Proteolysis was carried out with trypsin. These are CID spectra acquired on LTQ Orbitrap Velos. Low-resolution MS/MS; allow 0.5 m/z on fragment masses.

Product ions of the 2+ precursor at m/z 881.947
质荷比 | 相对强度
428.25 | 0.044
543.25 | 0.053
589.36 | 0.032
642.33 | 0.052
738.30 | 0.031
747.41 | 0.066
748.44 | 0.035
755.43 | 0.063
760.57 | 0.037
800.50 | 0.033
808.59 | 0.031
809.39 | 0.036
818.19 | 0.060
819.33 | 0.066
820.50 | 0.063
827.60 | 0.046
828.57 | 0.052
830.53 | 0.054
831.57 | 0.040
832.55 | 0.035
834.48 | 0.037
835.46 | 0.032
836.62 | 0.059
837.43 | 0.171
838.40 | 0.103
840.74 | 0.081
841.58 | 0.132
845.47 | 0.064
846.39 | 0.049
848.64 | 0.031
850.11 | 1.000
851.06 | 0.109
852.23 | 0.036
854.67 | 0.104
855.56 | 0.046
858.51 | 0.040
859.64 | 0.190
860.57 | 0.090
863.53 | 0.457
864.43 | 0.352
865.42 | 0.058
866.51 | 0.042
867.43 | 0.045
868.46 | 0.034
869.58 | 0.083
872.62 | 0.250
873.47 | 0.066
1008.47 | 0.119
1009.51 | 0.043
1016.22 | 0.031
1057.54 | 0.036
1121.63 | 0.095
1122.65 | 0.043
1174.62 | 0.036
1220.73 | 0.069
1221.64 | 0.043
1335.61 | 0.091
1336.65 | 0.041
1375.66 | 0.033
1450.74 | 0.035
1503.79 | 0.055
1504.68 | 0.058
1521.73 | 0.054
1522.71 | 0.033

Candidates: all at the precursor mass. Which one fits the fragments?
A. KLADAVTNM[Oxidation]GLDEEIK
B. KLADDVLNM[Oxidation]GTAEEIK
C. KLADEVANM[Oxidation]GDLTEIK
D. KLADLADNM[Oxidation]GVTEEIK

Pick B, KLADDVLNM[Oxidation]GTAEEIK.

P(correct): 99%
Assigned peaks:
mz,ion
872.62,precursor-18(2+)
841.58,a8
1008.47,y9
1121.63,y10
1335.61,y12
869.58,b8
1220.73,y11
747.41,y7
755.43,b7
1504.68,y14-17
1521.73,y14
543.25,b5
642.33,b6
428.25,b4
1009.51,y9 13C
1122.65,y10 13C
1221.64,y11 13C
1336.65,y12 13C
1174.62,b11
1450.74,y13
748.44,y7 13C
1522.71,y14 13C
589.36,y5
738.30,b7-17